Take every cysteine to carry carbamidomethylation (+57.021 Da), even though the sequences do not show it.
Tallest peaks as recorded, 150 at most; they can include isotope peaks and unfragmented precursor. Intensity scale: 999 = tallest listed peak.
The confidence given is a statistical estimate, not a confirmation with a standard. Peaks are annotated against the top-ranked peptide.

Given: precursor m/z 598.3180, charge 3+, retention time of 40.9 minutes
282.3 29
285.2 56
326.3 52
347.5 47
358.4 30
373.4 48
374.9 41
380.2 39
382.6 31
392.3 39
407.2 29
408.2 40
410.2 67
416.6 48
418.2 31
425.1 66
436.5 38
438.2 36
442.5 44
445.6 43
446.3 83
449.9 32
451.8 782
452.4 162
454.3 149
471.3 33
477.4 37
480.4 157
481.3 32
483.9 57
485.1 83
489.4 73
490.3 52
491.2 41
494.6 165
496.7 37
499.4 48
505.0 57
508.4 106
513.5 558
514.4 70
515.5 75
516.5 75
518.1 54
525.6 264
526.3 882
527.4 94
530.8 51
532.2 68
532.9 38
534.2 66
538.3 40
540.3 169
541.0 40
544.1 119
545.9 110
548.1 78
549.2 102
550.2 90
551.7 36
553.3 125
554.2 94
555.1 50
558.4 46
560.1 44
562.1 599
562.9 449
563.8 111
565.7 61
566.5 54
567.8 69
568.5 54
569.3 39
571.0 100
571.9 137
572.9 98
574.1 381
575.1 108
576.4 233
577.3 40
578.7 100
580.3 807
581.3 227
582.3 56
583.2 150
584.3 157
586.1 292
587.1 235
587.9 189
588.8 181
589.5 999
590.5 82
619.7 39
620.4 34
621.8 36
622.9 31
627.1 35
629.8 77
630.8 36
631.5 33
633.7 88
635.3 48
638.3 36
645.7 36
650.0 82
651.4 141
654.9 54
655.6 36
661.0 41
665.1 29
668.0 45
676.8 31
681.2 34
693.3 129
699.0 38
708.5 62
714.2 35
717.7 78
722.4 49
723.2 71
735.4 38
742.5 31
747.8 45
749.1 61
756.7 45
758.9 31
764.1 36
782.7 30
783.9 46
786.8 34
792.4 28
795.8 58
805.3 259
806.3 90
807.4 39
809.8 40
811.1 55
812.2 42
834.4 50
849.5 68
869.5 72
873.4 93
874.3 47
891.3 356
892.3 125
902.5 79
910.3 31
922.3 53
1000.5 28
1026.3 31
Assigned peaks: [(651.4, "y7"), (805.3, "y9 +PG"), (902.5, "y10 +P"), (451.8, "y10++"), (480.4, "y11++ +G"), (693.3, "y16++"), (408.2, "b5"), (834.4, "b10"), (891.3, "b11 +G"), (446.3, "b11++"), (494.6, "b12++ +P"), (571.9, "b14++ +PG"), (574.1, "b7-H2O"), (575.1, "b7-H2O 13C"), (806.3, "y9 13C"), (892.3, "b11 13C")]
Top candidate: VGPPGPSGNAGPPGPPGPVGK
Confidence in the match: confident, 99%
Formula: C80H125N23O24
Explained intensity: 19%
Protein match: Collagen alpha-1(I) chain (Col1a1, P11087)
Protein's organism: Mus musculus
Precursor neutral mass: 1791.932 Da
Order not fixed by the main ion series: V1-G5, P6-A10, P13-G14, P15-K21

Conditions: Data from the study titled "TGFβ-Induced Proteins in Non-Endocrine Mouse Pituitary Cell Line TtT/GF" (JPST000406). The sample analysed here came from Mus musculus. Peptides were generated by digestion with trypsin. Measured on LTQ Orbitrap. Fragment masses are of low resolution, good to about 0.5 m/z.